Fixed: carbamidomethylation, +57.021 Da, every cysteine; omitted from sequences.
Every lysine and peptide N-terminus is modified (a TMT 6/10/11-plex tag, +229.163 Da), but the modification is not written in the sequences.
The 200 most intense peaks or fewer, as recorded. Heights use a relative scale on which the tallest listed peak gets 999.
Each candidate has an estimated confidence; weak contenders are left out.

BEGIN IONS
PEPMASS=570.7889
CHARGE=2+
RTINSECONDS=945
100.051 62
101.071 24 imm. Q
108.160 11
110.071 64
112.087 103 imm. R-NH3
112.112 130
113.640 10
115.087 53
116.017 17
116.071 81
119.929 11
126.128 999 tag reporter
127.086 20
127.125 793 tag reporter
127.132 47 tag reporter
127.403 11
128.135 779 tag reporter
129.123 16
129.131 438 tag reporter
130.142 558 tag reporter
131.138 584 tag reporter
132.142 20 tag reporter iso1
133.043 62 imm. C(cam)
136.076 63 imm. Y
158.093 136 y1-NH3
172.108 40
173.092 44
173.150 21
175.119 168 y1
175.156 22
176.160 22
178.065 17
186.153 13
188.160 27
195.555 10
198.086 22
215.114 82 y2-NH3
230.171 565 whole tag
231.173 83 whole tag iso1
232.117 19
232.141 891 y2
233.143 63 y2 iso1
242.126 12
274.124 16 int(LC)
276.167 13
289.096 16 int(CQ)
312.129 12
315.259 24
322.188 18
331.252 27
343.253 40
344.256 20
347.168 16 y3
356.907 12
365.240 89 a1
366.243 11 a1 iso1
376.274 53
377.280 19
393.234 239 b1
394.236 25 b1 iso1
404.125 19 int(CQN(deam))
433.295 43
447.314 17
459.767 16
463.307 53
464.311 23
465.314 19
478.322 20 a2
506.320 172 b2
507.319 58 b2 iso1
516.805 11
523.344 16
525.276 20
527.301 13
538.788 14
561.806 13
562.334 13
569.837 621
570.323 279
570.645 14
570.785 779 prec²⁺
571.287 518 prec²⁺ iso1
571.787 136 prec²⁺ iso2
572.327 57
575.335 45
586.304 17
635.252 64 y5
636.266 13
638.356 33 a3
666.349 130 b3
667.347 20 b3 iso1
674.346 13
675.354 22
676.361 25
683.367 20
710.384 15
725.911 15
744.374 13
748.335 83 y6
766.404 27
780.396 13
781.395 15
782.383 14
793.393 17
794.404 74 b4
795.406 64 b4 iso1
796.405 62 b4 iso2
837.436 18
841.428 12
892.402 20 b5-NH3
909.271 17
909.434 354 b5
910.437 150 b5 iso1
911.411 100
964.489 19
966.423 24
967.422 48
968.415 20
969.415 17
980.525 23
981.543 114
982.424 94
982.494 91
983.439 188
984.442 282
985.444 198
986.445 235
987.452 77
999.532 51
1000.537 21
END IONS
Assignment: YLCQN(deam)GR
ID confidence: very strong, 99%
Alternative assignments: none close
Mods: deamidation on N5
Precursor mass error: +3.2 ppm
Matched intensity: 70%
Bonds covered: 6 of 6
Measured neutral mass: 1139.563 Da

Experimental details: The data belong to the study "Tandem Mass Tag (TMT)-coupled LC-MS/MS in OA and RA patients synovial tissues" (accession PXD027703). Organism of origin: Homo sapiens. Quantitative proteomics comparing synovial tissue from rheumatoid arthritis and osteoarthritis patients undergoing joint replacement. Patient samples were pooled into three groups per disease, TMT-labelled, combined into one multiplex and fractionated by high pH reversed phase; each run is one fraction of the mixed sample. Sample details: run type: fraction series; material: synovial tissue; mixed groups: rheumatoid arthritis pools and osteoarthritis pools; extract: high pH reversed-phase peptide fraction. Digestion was done with trypsin. Spectra from Q Exactive, fragmentation method HCD.